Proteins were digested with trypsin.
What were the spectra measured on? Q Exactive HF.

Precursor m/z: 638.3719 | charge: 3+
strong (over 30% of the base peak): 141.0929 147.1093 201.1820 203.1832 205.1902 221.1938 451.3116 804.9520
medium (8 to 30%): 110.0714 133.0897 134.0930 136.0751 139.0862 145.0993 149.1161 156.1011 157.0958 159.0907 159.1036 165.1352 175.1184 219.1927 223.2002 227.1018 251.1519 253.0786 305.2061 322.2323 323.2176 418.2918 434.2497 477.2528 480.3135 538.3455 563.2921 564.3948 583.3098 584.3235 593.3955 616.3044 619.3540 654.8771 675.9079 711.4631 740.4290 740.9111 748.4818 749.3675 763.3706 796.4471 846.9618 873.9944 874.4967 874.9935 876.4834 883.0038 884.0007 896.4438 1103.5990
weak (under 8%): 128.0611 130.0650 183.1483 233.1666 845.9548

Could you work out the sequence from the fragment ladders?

The precursor appears at m/z 638.3719 with charge 3+; its neutral mass is 1912.094 Da.

y series, C-terminal end first, starting from the mass of water plus a proton (19.018):
y1 451.3116: +432.2938 = K(+304.21)
y2 538.3455: +87.0339 = S
y4 748.4818: +210.1363 = a gap consistent with L/I + P
From the final y ion to the full peptide (MH+): 1164.62 = residues not identified by this step

b ladder from the N-terminus, baseline proton = 1.007:
b1 434.2497: +433.2424 = E with the terminal +304.21
b2 563.2921: +129.0424 = E
b3 749.3675: +186.0754 = W
b4 896.4438: +147.0763 = F

Joining the ladders at b 896.4438 and y 748.4818: 269.18 = a gap consistent with L/I + R

The steps fix [+304.2054]-EEWF{269.18}{210.1363}SK[+304.2054], where a mass stands for residues that they leave open.

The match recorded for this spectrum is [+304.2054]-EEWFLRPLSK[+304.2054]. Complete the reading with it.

LR accounts for the 269.18 gap (calc. 269.185).
PL accounts for the 210.1363 gap (calc. 210.137).
Peptide mass: 1912.103 Da (calculated).

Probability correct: 0.99
Marked peaks: {"W immonium": 159.09, "b1": 434.25, "y1": 451.31, "y2": 538.35, "b2": 563.29, "b6++": 583.31, "y8++": 675.91, "y9++": 740.43, "y4": 748.48, "b3": 749.37, "b4": 896.44}